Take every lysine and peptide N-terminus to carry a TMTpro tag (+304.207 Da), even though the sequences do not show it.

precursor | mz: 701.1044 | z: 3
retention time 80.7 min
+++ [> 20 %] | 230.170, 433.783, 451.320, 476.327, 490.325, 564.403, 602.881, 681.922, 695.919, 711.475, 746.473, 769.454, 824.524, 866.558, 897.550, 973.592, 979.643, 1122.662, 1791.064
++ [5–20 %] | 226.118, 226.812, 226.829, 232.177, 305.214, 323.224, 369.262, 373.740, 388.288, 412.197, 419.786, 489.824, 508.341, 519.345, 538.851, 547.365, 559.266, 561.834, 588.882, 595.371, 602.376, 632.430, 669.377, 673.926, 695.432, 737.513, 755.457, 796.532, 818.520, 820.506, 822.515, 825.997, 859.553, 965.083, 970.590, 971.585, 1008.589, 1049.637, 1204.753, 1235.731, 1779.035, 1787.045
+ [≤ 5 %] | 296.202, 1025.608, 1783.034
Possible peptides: {"KEIPQWFIK": "99%"}
Formula: C83[13C]21H164N16[15N]6O22 | Matched intensity: 60% | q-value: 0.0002 | Observed mass: 2100.291 Da
Matched peaks:
433.783  b2 2+
490.325  b3 2+
451.320  y1
1122.662  y6
602.881  b5 2+
564.403  y2
711.475  y3
897.550  y4
866.558  b2
979.643  b3
769.454  b7 2+
695.919  b6 2+
226.118  internal PQ
559.266  internal PQWF
412.197  internal PQW
737.513  b1
369.262  b1 2+
305.214  whole tag
538.851  b4 2+
825.997  b8 2+
695.432  precursor-NH3 3+
1204.753  b5
561.834  y6 2+
1008.589  y5-NH3
1025.608  y5

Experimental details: Proteolysis: trypsin. Analysis was carried out on Orbitrap Fusion Lumos.